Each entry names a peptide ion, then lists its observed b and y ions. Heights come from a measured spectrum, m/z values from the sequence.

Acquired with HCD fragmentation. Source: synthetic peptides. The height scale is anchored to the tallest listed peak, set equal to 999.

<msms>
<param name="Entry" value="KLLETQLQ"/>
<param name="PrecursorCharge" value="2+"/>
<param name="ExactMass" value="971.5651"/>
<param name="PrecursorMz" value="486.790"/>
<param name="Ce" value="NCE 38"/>
<mz_array>147.0764 242.1863 260.1605 355.2704 484.3130 585.3607 713.4192 826.5033</mz_array>
<intensity_array>999 50 230 130 130 90 180 30</intensity_array>
<ann>"y1" "b2" "y2" "b3" "b4" "b5" "b6" "b7"</ann>
</msms>

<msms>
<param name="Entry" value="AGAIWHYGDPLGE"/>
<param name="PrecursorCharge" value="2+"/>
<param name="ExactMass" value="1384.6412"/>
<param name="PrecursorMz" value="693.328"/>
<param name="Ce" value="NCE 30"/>
<mz_array>129.0659 148.0604 200.1030 205.0819 313.1870 318.1660 415.2187 486.2221 534.7485 619.8013 636.3253 750.3304 799.3886 856.4100 887.3893 971.4370 1068.4897 1073.4686 1181.5739</mz_array>
<intensity_array>140 280 200 929 90 90 400 120 160 90 220 50 160 70 90 999 270 220 400</intensity_array>
<ann>"b2" "y1" "b3" "y2" "b4" "y3" "y4" "b9^2+" "b10^2+" "b12^2+" "b6" "y7" "b7" "b8" "y8" "b9" "b10" "y9" "b11"</ann>
</msms>

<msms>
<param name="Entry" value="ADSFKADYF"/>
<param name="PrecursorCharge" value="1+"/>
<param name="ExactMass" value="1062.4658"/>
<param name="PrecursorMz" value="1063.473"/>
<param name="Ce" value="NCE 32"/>
<mz_array>187.0713 274.1034 421.1718 549.2667 620.3038 643.3086 735.3308 877.4091 898.3941</mz_array>
<intensity_array>210 819 210 490 929 639 999 100 290</intensity_array>
<ann>"b2" "b3" "b4" "b5" "b6" "y5" "b7" "y7" "b8"</ann>
</msms>

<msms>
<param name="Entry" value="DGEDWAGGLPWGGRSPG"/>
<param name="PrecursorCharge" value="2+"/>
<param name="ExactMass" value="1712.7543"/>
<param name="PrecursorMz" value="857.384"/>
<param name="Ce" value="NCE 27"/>
<mz_array>173.0921 260.1241 302.0983 416.2252 417.1252 473.2467 530.2681 603.2045 649.3254 674.2416 716.3475 731.2631 788.2845 813.4002 901.3687 926.4843 983.5057 1040.5272 1111.5643 1184.5007 1297.6437 1412.6705 1454.6448 1541.7131</mz_array>
<intensity_array>80 30 50 20 90 50 180 70 20 90 50 20 70 999 140 70 100 400 260 20 30 20 20 30</intensity_array>
<ann>"y2" "y3" "b3" "y4" "b4" "y5" "y6" "b5" "y13^2+" "b6" "y7" "b7" "b8" "y8" "b9" "y9" "y10" "y11" "y12" "b11" "y13" "y14" "b14" "y15"</ann>
</msms>

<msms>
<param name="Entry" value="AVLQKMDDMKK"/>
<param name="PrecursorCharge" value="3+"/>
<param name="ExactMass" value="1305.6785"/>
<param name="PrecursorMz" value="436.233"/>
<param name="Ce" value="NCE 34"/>
<mz_array>147.1128 171.1128 275.2078 336.1991 406.2483 448.2224 512.2517 521.2752 568.7938 636.3021 767.3427 895.4376 1023.4962</mz_array>
<intensity_array>999 490 360 30 360 140 50 220 250 260 719 839 80</intensity_array>
<ann>"y1" "b2" "y2" "b6^2+" "y3" "y7^2+" "y8^2+" "y4" "y9^2+" "y5" "y6" "y7" "y8"</ann>
</msms>

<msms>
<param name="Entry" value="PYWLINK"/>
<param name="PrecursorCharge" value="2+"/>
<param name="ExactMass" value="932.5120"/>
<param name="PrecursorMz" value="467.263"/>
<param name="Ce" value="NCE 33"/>
<mz_array>147.1128 261.1234 261.1557 374.2398 447.2027 487.3239 560.2867 673.4032 836.4665</mz_array>
<intensity_array>599 649 999 659 609 380 350 839 539</intensity_array>
<ann>"y1" "b2" "y2" "y3" "b3" "y4" "b4" "y5" "y6"</ann>
</msms>

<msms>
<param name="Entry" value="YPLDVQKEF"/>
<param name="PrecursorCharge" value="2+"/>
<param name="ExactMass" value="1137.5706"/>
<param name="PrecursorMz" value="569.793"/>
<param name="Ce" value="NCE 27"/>
<mz_array>166.0863 261.1234 295.1288 374.2074 423.2238 487.2531 488.2609 489.2344 551.2824 588.3028 650.3508 716.3614 765.3777 844.4564 878.4618 973.4989 975.5146</mz_array>
<intensity_array>140 220 50 70 110 250 999 100 70 70 100 120 270 110 340 70 200</intensity_array>
<ann>"y1" "b2" "y2" "b3" "y3" "b8^2+" "y8^2+" "b4" "y4" "b5" "y5" "b6" "y6" "b7" "y7" "b8" "y8"</ann>
</msms>

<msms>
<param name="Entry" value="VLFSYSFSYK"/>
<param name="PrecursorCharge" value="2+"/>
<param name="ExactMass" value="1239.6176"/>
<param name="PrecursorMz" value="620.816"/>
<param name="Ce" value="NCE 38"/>
<mz_array>147.1128 213.1598 310.1761 397.2082 544.2766 631.3086 794.3719 881.4039 1028.4724 1141.5564</mz_array>
<intensity_array>450 909 559 999 470 679 519 859 919 130</intensity_array>
<ann>"y1" "b2" "y2" "y3" "y4" "y5" "y6" "y7" "y8" "y9"</ann>
</msms>

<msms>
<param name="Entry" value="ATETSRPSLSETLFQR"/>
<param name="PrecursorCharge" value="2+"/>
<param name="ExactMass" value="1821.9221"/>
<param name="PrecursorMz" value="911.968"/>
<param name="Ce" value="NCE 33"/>
<mz_array>173.0921 175.1190 302.1347 303.1775 403.1823 450.2459 563.3300 589.3142 630.8069 646.3155 664.3777 667.3647 761.4046 825.9259 876.4498 880.4523 943.4843 993.5364 1080.5684 1159.5590 1177.6212 1260.6067 1373.6907 1520.7592 1648.8177 1650.8446</mz_array>
<intensity_array>75 531 49 70 60 73 62 37 50 361 217 44 301 46 42 148 66 89 71 209 999 144 190 138 137 62</intensity_array>
<ann>"b2" "y1" "b3" "y2" "b4" "y3" "y4" "y10^2+" "b12^2+" "b6" "y5" "y11^2+" "y13^2+" "y14^2+" "y15^2+" "y7" "b9" "y8" "y9" "b11" "y10" "b12" "b13" "b14" "b15" "y14"</ann>
</msms>

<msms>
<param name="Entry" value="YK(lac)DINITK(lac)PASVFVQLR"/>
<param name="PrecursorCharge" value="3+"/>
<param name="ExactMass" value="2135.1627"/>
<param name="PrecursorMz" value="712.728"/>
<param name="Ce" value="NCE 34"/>
<mz_array>175.1190 288.2030 364.1867 416.2616 479.2137 508.7980 515.3300 592.2977 608.8561 662.3984 706.3406 761.4669 819.4247 848.4988 919.5359 920.4724 1016.5887 1216.7048</mz_array>
<intensity_array>165 61 91 49 185 51 55 73 32 154 128 64 153 207 99 27 999 39</intensity_array>
<ann>"y1" "y2" "b2" "y3" "b3" "y9^2+" "y4" "b4" "y10^2+" "y5" "b5" "y6" "b6" "y7" "y8" "b7" "y9" "y10"</ann>
</msms>

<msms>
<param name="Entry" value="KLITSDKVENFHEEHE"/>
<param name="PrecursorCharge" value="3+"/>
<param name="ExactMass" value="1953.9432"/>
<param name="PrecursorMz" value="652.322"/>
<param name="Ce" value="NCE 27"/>
<mz_array>148.0604 242.1863 285.1194 340.6353 355.2704 414.1619 443.2738 456.3181 471.1910 507.7951 535.7123 543.2045 564.8166 585.2465 649.2940 658.3770 680.2634 706.8075 706.8802 750.3235 771.4016 786.4720 800.8474 827.3318 835.9229 857.3893 885.5404 904.4523 913.9314 941.3748 1014.5830 1070.4174 1169.4858</mz_array>
<intensity_array>117 181 223 43 170 138 43 43 53 43 43 106 21 64 128 74 202 32 32 191 74 53 638 74 170 999 21 53 563 96 21 117 53</intensity_array>
<ann>"y1" "b2" "y2" "y5^2+" "b3" "y3" "b8^2+" "b4" "y7^2+" "b9^2+" "y8^2+" "y4" "b10^2+" "y9^2+" "y10^2+" "b6" "y5" "y11^2+" "b12^2+" "y12^2+" "b13^2+" "b7" "y13^2+" "y6" "b14^2+" "y14^2+" "b8" "b15^2+" "y15^2+" "y7" "b9" "y8" "y9"</ann>
</msms>

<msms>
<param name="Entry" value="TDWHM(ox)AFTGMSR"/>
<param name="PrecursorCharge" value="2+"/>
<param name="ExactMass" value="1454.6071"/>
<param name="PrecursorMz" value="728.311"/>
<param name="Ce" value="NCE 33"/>
<mz_array>175.1190 217.0819 450.2129 527.2339 540.2201 551.2606 620.2735 698.3290 769.3661 916.4016 1053.4604 1239.5398</mz_array>
<intensity_array>810 143 218 541 382 162 145 466 999 350 377 102</intensity_array>
<ann>"y1" "b2" "y4" "y9^2+" "b4" "y5" "y10^2+" "y6" "y7" "y8" "y9" "y10"</ann>
</msms>